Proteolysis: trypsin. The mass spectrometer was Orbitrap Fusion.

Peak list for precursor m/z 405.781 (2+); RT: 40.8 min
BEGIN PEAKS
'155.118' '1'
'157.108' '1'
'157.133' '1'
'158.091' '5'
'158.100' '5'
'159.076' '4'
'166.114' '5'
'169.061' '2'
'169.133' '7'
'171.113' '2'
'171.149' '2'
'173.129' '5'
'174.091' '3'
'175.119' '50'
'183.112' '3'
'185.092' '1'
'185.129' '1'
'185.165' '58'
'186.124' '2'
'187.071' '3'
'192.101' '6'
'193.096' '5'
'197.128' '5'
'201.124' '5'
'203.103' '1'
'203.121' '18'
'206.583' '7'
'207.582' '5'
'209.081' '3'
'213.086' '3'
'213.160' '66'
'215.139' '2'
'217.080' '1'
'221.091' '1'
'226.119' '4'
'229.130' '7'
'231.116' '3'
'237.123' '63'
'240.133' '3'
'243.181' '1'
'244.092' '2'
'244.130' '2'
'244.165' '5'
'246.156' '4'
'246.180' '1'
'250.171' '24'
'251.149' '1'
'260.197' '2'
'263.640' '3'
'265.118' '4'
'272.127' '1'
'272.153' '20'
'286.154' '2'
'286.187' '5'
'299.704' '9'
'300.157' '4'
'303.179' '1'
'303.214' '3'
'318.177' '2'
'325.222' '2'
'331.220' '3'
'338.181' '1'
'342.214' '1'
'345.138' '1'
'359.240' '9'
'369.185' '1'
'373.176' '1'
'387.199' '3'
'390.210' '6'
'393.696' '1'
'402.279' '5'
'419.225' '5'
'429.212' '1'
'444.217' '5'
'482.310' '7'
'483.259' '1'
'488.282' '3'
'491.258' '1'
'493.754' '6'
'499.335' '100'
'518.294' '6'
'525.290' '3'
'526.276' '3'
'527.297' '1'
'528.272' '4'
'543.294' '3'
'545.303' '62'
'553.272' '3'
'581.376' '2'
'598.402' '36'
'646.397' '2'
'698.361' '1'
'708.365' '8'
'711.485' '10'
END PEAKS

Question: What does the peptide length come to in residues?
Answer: It has 7 residues.

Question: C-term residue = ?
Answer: Arginine, symbol R.

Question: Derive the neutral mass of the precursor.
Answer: 809.547 Da, found by subtracting 1.00728 from the m/z and multiplying the difference by 2.

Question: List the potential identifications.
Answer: VLVPVKR
Posterior probability: 0.99
Next best: -

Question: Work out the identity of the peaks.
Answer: 157.108 = y1-H2O; 158.091 = y1-NH3; 169.133 = internal VP-CO; 175.119 = y1; 185.165 = a2; 197.128 = internal VP; 213.160 = b2; 250.171 = y4++; 286.187 = y2-NH3; 299.704 = y5++; 303.214 = y2; 325.222 = internal PVK; 402.279 = y3; 482.310 = y4-NH3; 499.335 = y4; 581.376 = y5-NH3; 598.402 = y5; 711.485 = y6

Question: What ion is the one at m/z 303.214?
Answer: m/z 303.214 = y2; the last 2 residues (KR), charge 1+.